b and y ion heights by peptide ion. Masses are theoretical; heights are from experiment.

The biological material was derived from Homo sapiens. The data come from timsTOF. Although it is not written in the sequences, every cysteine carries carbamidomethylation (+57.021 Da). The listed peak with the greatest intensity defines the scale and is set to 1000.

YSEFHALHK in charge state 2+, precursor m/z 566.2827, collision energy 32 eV
284.1717   562 "y2+"
397.2558   781 "y3+"
468.2929   469 "y4+"
527.2136   573 "b4+"
605.3518   1000 "y5+"
664.2725   656 "b5+"
735.3097   562 "b6+"
752.4202   458 "y6+"
881.4628   760 "y7+"
968.4948   396 "y8+"
985.4526   677 "b8+"

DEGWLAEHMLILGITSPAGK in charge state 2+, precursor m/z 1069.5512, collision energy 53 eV
372.2242   667 "y4+"
459.2562   364 "y5+"
488.1776   1000 "b4+"
601.2617   224 "b5+"
672.2988   370 "b6+"
673.3879   370 "y7+"
730.4094   461 "y8+"
843.4935   127 "y9+"
938.4003   127 "b8+"
956.5775   521 "y10+"
1069.6616   170 "y11+"
1200.7020   582 "y12+"
1337.7610   448 "y13+"

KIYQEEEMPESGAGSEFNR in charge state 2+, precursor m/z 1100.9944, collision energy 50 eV
436.2303   393 "y3+"
565.2729   1000 "y4+"
652.3049   464 "y5+"
709.3264   107 "y6+"
837.3849   741 "y8+"
1051.4764   322 "b8+"
1053.4596   527 "y10+"
1150.5123   902 "y11+"
1668.6807   80 "y15+"

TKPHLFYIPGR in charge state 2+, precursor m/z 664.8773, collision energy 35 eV
442.2773   188 "y4+"
577.3456   511 "b5+"
605.3406   1000 "y5+"
752.4090   318 "y6+"
865.4930   398 "y7+"
1002.5519   273 "y8+"
1099.6047   290 "y9+"

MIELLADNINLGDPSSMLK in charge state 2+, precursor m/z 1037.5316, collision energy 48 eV
245.1318   348 "b2+"
374.1744   1000 "b3+"
391.2374   304 "y3+"
478.2694   342 "y4+"
487.2585   696 "b4+"
600.3425   245 "b5+"
662.3542   728 "y6+"
671.3796   342 "b6+"
777.3811   250 "y7+"
786.4066   418 "b7+"
834.4026   707 "y8+"
900.4495   120 "b8+"
947.4866   272 "y9+"
1013.5336   272 "b9+"
1061.5295   712 "y10+"
1174.6136   49 "y11+"
1240.6606   136 "b11+"
1288.6566   130 "y12+"
1297.6820   168 "b12+"
1403.6835   293 "y13+"
1474.7206   49 "y14+"
1587.8047   109 "y15+"

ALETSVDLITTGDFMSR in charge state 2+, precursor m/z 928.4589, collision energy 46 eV
314.1711   1000 "b3+"
393.1915   746 "y3+"
415.2187   88 "b4+"
502.2508   605 "b5+"
540.2599   965 "y4+"
601.3192   386 "b6+"
655.2868   88 "y5+"
712.3083   421 "y6+"
716.3461   438 "b7+"
813.3560   640 "y7+"
829.4302   456 "b8+"
914.4036   675 "y8+"
942.5142   175 "b9+"
1027.4877   404 "y9+"
1140.5718   316 "y10+"
1144.6096   526 "b11+"
1255.5988   368 "y11+"
1354.6671   175 "y12+"
1441.6991   333 "y13+"
1542.7468   114 "y14+"

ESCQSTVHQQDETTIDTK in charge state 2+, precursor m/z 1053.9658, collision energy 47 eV
248.1605   852 "y2+"
363.1874   614 "y3+"
476.2715   489 "y4+"
577.3192   409 "y5+"
807.4094   330 "y7+"
1050.4950   1000 "y9+"
1178.5536   523 "y10+"
1414.6809   557 "y12+"

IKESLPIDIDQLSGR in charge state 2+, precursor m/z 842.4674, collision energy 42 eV
242.1863   709 "b2+"
371.2289   548 "b3+"
458.2609   1000 "b4+"
560.3151   436 "y5+"
571.3450   677 "b5+"
675.3420   798 "y6+"
781.4818   105 "b7+"
788.4261   218 "y7+"
903.4531   153 "y8+"
1113.5898   371 "y10+"
1124.6198   355 "b10+"
1226.6740   468 "y11+"
1442.7485   411 "y13+"

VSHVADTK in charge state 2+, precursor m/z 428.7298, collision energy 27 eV
248.1605   387 "y2+"
324.1666   753 "b3+"
423.2350   591 "b4+"
434.2245   989 "y4+"
494.2722   1000 "b5+"
533.2930   1000 "y5+"
609.2991   893 "b6+"
670.3519   419 "y6+"
757.3839   226 "y7+"

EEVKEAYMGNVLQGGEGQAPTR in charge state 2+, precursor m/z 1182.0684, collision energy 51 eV
486.2558   747 "b4+"
615.2985   712 "b5+"
629.3365   1000 "y6+"
686.3356   862 "b6+"
872.4221   770 "y9+"
980.4393   517 "b8+"
1000.4807   563 "y10+"